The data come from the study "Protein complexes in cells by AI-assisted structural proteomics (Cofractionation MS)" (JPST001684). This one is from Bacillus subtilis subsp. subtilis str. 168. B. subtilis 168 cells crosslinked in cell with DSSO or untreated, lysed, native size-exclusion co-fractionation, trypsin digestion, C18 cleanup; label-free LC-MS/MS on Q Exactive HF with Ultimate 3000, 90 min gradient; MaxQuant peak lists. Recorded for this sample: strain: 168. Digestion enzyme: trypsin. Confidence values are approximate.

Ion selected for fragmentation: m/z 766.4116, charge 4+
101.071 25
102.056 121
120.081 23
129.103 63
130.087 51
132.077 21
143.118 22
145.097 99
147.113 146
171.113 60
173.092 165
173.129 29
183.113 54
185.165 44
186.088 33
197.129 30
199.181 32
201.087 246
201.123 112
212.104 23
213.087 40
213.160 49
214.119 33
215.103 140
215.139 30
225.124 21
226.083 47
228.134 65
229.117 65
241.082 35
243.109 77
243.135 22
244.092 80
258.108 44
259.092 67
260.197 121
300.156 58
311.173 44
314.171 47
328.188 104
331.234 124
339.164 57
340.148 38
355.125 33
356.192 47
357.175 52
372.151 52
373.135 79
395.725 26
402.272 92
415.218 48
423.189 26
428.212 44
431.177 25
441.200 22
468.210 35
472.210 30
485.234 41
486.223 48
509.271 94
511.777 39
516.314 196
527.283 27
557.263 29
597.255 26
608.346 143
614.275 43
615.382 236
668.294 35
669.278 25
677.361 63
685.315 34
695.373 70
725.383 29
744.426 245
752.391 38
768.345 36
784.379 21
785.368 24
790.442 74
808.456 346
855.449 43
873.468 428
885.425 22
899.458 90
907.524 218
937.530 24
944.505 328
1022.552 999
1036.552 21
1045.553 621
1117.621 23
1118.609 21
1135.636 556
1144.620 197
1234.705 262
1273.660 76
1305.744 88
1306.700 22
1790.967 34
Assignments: Imm-Q = 101.071 | Imm-E = 102.056 | y(1)-H2O = 129.103 | y(1)-NH3 = 130.087 | VA-CO internal = 143.118 | TA-CO internal = 145.097 | y(1) = 147.113 | VA internal = 171.113 | TA internal = 173.092 | SL-CO internal = 173.129 | SL-H2O internal = 183.113 | LV-CO internal = 185.165 | NA internal = 186.088 | b(2) = 197.129 | AE internal = 201.087 | SL internal = 201.123 | PN internal = 212.104 | LV internal = 213.160 | NV internal = 214.119 | VD internal = 215.103 | EL-CO internal = 215.139 | EL-H2O internal = 225.124 | LN internal = 228.134 | DL internal = 229.117 | EE-H2O internal = 241.082 | NQ internal = 243.109 | EL internal = 243.135 | QE internal = 258.108 | EE internal = 259.092 | y(2) = 260.197 | VAE internal = 300.156 | PNV internal = 311.173 | AEL internal = 314.171 | LVD internal = 328.188 | y(3) = 331.234 | ELN-H2O internal = 339.164 | LNQ internal = 356.192 | ELN internal = 357.175 | NQE internal = 372.151 | y(4) = 402.272 | SLVD internal = 415.218 | AELN internal = 428.212 | TAEE internal = 431.177 | ELNQ internal = 485.234 | b(5) = 509.271 | y(5) = 516.314 | b(6) = 608.346 | y(6) = 615.382 | b(7)-H2O = 677.361 | b(7) = 695.373 | y(7) = 744.426 | b(8)-H2O = 790.442 | b(8) = 808.456 | y(8) = 873.468 | b(9) = 907.524 | y(9) = 944.505 | b(10) = 1022.552 | y(10) = 1045.553 | b(11)-H2O = 1117.621 | b(11)-NH3 = 1118.609 | b(11) = 1135.636 | y(11) = 1144.620 | b(12) = 1234.705 | y(12) = 1273.660 | b(13) = 1305.744
Top candidate: VPTPNVSLVDLVAELNQEVTAEEVNAALK [99%]
Modified residues: none | Molecular formula: C134H224N34O47 | Error: -0.3 ppm | Protein match: Glyceraldehyde-3-phosphate dehydrogenase 1 (gapA, P09124) | Residues: 234-262 | Protein's organism: Bacillus subtilis | Measured neutral mass: 3061.617 Da | Stretches of unproven order: V1-P2, T3-N5, E14-Q17